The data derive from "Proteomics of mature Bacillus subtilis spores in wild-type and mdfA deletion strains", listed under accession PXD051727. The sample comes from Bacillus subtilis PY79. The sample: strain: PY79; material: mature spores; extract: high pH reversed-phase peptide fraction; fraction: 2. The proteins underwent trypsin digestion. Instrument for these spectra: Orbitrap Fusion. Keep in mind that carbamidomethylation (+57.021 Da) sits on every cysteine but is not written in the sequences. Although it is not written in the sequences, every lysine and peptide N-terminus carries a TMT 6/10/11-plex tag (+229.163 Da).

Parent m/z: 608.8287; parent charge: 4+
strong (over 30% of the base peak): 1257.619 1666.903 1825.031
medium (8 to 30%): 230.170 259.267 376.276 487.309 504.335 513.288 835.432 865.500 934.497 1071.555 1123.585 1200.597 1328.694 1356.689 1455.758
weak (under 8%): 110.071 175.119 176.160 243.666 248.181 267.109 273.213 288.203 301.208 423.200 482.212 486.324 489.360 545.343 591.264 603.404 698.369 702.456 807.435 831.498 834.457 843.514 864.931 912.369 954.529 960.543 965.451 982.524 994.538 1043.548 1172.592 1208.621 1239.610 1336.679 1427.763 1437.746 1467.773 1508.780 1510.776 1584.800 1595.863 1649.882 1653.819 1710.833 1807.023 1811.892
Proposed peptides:
1. APN[Deamidated]GQHVHEGVVESGTVQK, 0.98
Elemental formula: C99[13C]8H172N28[15N]2O34 | Theoretical neutral mass: 2431.2861 Da | Precursor error: -0.2 ppm | Intensity explained: 48% | Protein's organism: Bacillus subtilis
Interpreted peaks: {"immonium H": 110.071, "intact tag": 230.170, "int(HE)": 267.109, "a1": 273.213, "b1": 301.208, "y1": 376.276, "int(VHEG)": 423.200, "y2-H2O": 486.324, "y2-NH3": 487.309, "y2": 504.335, "b3": 513.288, "y3": 603.404, "b5": 698.369, "a6": 807.435, "b6": 835.432, "b15²⁺": 864.931, "b7": 934.497, "b8": 1071.555, "b9": 1200.597, "b10-H2O": 1239.610, "b10": 1257.619, "a11": 1328.694, "b11": 1356.689, "a12": 1427.763, "b12-H2O": 1437.746, "b12": 1455.758, "b13": 1584.800, "b14-H2O": 1653.819, "b15-H2O": 1710.833, "b16-H2O": 1811.892}